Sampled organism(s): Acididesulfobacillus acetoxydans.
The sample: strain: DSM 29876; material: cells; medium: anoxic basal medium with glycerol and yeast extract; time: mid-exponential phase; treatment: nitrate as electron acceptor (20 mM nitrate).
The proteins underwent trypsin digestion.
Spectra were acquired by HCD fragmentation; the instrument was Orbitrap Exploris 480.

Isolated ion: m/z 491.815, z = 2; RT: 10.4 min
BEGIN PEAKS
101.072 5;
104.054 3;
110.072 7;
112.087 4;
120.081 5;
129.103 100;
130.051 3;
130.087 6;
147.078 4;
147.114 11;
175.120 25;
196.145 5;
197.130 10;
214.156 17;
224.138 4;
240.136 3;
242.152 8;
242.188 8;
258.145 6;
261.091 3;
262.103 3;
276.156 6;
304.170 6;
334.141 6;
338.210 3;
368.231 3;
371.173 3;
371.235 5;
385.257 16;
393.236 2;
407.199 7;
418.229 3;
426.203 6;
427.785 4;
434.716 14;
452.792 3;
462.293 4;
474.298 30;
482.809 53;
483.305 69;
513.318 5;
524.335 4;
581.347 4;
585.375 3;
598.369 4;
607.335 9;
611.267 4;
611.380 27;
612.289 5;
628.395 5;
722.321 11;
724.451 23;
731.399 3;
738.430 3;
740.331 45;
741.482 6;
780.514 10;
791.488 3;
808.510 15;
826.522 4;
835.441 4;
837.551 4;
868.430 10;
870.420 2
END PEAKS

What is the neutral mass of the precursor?
Neutral mass: 981.615 Da; formula: (m/z − 1.00728) × 2.

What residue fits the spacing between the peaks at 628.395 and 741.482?
The gap comes to 113.087. The residue that fits is leucine or isoleucine (L/I), residue mass 113.084.

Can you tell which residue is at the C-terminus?
Arginine (R).

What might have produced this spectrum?
QLISRPLR - 0.99

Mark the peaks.
m/z 483.305: precursor-NH3++
m/z 482.809: precursor-H2O++
m/z 175.120: y1
m/z 724.451: y6-NH3
m/z 214.156: a2
m/z 385.257: y3
m/z 808.510: b7
m/z 780.514: a7
m/z 242.152: b2
m/z 741.482: y6
m/z 371.235: y6++
m/z 101.072: a1
m/z 628.395: y5
m/z 524.335: y4-NH3
m/z 112.087: R-NH3 immonium
m/z 598.369: b5
m/z 224.138: b2-H2O
m/z 581.347: b5-NH3
m/z 837.551: y7-NH3
m/z 427.785: y7++
m/z 791.488: b7-NH3
m/z 338.210: b3-NH3
m/z 368.231: y3-NH3

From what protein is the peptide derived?
Metallo-beta-lactamase super protein (DEACI_2595, A0A8S0WPH6), residues 183 to 190.

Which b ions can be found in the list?
b2, b5 and b7.